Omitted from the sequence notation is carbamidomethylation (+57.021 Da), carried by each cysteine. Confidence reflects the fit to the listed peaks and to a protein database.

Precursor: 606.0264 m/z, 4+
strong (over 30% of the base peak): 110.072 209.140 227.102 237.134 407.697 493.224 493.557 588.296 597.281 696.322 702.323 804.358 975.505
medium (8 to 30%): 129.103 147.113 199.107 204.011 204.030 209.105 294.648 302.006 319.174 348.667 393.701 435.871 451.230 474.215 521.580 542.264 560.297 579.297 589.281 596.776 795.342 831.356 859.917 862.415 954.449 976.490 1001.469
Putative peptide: HALEHPEPGAEHN[Deamidated]GLEGPNDSGR
Confidence: more likely than not
Lower-ranked matches: -
Peak assignments: {"Imm-H": 110.072, "y16^2": 804.358, "b7^2": 407.697, "b5": 588.296, "y7": 702.323, "b14^3 isotope": 493.557, "int. PE": 227.102, "b14^3": 493.224, "int. PE-CO": 199.107, "y8": 831.356, "y10": 1001.469, "b4": 451.230, "b5^2": 294.648, "b13^3": 474.215, "a5": 560.297, "b2": 209.105, "y3": 319.174, "y16-H2O^2": 795.342, "b12^3": 435.871}

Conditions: The sample was sourced from Homo sapiens. Left ventricular myocardial biopsies from patients with aortic valve stenosis, mitral valve regurgitation and healthy donor hearts were profiled by label-free proteomics to find disease- and sex-specific protein changes. Individual samples were measured on an Orbitrap Fusion, and a pooled reference peptide mix from all groups was measured on a Q Exactive HF-X. Sample details: run type: pooled QC; method: Q Exactive HF-X, label-free data-dependent acquisition, unfractionated. The digest was prepared with trypsin. Precursors were fragmented using HCD.